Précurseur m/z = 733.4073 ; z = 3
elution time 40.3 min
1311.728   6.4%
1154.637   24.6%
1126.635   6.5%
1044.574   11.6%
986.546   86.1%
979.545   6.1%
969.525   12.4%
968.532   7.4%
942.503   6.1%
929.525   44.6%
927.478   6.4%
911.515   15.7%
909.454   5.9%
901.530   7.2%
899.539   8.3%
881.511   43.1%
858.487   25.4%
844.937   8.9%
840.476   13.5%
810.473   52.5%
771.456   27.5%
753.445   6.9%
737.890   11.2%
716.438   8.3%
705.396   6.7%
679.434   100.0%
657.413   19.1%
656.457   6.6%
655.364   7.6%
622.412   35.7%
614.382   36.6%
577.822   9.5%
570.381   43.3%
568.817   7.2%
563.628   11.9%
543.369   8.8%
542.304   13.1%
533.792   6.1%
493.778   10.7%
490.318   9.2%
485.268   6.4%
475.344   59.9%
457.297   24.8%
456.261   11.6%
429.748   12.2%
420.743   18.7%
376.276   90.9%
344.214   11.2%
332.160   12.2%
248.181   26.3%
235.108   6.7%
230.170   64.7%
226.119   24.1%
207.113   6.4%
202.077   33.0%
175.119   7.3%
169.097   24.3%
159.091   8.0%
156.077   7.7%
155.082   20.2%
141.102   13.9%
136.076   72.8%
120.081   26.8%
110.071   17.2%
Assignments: imm. F (120.081), imm. Y (136.076), internal-PA-CO (141.102), internal-GP (155.082), internal-PA (169.097), internal-AY-CO (207.113), internal-AGP (226.119), tag ion (230.170), internal-AY (235.108), internal-PAY (332.160), b1 (344.214), y1 (376.276), b2 (457.297), y2 (475.344), b3 (570.381), y3 (622.412), b4 (657.413), y4 (679.434), b5-H2O (753.445), b5 (771.456), y5 (810.473), b6-H2O (840.476), b6 (858.487), y6 (881.511), a7 (901.530), b7-H2O (911.515), b7 (929.525), b8-H2O (968.532), b8-NH3 (969.525), b8 (986.546), y7 (1044.574), a10 (1126.635), b10 (1154.637)
Leading candidate: [TMT6plex]-NLLSNSAGPAYAMGFVK[TMT6plex] - 0.99
Mods: a TMT 6/10/11-plex tag on the N-terminus and a TMT 6/10/11-plex tag on K17
Elemental formula: C94[13C]8H162N22[15N]2O27S
Precursor error: +1.3 ppm
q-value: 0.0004
Precursor neutral mass: 2197.200 Da
Order taken from the database: P9-A10

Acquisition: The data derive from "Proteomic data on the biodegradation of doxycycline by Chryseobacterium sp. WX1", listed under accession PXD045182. Sample from Chryseobacterium sp. P567. Sample conditions: strain: WX1; material: cells; time: 24 h; medium: doxycycline degradation medium. Digested with trypsin. The instrument in this experiment was Orbitrap Exploris 480; ions were fragmented by HCD.